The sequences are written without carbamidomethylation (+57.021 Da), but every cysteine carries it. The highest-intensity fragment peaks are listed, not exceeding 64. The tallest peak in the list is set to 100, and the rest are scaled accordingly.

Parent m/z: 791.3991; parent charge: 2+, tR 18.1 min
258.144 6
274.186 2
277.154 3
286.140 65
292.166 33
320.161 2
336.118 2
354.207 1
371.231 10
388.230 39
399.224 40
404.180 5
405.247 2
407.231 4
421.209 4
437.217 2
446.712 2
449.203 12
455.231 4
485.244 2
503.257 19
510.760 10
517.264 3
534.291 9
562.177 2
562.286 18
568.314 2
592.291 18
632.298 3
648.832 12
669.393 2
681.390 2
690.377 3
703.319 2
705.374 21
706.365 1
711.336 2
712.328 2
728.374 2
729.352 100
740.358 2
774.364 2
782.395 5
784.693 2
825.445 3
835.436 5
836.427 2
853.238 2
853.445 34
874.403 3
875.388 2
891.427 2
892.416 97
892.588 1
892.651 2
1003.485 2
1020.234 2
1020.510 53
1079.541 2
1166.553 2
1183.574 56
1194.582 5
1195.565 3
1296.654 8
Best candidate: GDIIYKYPEN[Deamidated]NVR [very strong]
Mods: deamidation on N10 | Precursor error: +0.1 ppm | Matched intensity: 91% | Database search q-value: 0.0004 | Protein: Antifreeze protein (MXAN_5582, Q1D0V2) | Residues: 24-36 | Measured neutral mass: 1580.784 Da | Order not fixed by the main ion series: G1-D2, V12-R13
Identified fragments:
258.144 6 a3
274.186 2 y2
277.154 3 IY internal
286.140 65 b3
292.166 33 YK internal
320.161 2 unassigned
336.118 2 unassigned
354.207 1 unassigned
371.231 10 a4
388.230 39 y3
399.224 40 b4
404.180 5 unassigned
405.247 2 IYK internal
407.231 4 unassigned
421.209 4 unassigned
437.217 2 unassigned
446.712 2 y7²⁺
449.203 12 unassigned
455.231 4 YKY internal
485.244 2 y4-H2O
503.257 19 y4
510.760 10 y8²⁺
517.264 3 unassigned
534.291 9 a5
562.177 2 unassigned
562.286 18 b5
568.314 2 IYKY internal
592.291 18 y9²⁺
632.298 3 y5
648.832 12 y10²⁺
669.393 2 unassigned
681.390 2 unassigned
690.377 3 b6
703.319 2 unassigned
705.374 21 y11²⁺
706.365 1 unassigned
711.336 2 y6-H2O
712.328 2 y6-NH3
728.374 2 unassigned
729.352 100 y6
740.358 2 unassigned
774.364 2 unassigned
782.395 5 precursor-H2O²⁺
784.693 2 unassigned
825.445 3 a7
835.436 5 b7-H2O
836.427 2 unassigned
853.238 2 unassigned
853.445 34 b7
874.403 3 y7-H2O
875.388 2 y7-NH3
891.427 2 unassigned
892.416 97 y7
892.588 1 unassigned
892.651 2 unassigned
1003.485 2 y8-NH3
1020.234 2 unassigned
1020.510 53 y8
1079.541 2 b9
1166.553 2 y9-NH3
1183.574 56 y9
1194.582 5 unassigned
1195.565 3 unassigned
1296.654 8 y10

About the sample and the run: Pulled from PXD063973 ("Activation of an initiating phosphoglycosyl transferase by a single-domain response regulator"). This one is from Myxococcus xanthus DK 1622. The proteins were cleaved with trypsin. For these measurements the instrument was Orbitrap Exploris 480 and fragmentation was done by HCD.